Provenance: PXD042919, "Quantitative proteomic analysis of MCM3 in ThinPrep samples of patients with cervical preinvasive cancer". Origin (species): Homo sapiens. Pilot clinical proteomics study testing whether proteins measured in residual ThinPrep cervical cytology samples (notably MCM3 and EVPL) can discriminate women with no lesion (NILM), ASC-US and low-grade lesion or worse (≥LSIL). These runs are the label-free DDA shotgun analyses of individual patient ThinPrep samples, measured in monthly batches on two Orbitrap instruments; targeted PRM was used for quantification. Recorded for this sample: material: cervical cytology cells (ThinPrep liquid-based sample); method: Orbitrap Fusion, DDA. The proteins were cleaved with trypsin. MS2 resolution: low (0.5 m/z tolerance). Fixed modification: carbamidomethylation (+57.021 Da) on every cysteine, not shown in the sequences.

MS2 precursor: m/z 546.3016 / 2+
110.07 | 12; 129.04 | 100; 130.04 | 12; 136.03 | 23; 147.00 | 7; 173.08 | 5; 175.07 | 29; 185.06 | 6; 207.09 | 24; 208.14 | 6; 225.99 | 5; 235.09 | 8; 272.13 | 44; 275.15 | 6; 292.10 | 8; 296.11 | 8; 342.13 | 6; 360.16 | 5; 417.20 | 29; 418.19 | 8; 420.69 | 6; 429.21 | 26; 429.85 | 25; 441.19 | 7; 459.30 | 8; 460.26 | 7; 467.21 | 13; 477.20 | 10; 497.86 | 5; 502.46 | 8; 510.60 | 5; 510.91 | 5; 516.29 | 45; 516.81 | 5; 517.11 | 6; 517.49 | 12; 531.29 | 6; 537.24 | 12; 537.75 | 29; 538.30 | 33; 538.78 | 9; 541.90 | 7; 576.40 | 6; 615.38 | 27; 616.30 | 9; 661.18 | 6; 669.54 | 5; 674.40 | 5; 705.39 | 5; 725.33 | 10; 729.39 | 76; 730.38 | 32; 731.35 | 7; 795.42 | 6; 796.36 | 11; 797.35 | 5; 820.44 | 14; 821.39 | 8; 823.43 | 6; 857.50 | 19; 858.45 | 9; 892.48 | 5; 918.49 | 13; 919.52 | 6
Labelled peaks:
- 175.07: y1
- 360.16: y3
- 417.20: y4
- 516.29: y5
- 615.38: y6
- 729.39: y7
- 857.50: y8
- 429.21: y8(2+)
- 510.91: y9(2+)
- 235.09: b2
- 477.20: b4
- 576.40: b5
- 342.13: y3-H2O
- 207.09: a2
- 459.30: b4-H2O or b9(2+)
- 537.24: parent-H2O(2+)
- 136.03: immonium Y
- 418.19: y4+i
- 616.30: y6+i
- 730.38: y7+i
- 858.45: y8+i
Peptide: AYKNVVGGQR
Reliability: 99%
Modifications: none; Elemental formula: C47H78N16O14; Error: +0.3 ppm; Share of listed intensity explained: 45%; Cleavages seen: 8 of 9; From protein: 14-3-3 protein sigma (SFN, P31947); Species: Homo sapiens; Specificity: one end was not made by the enzyme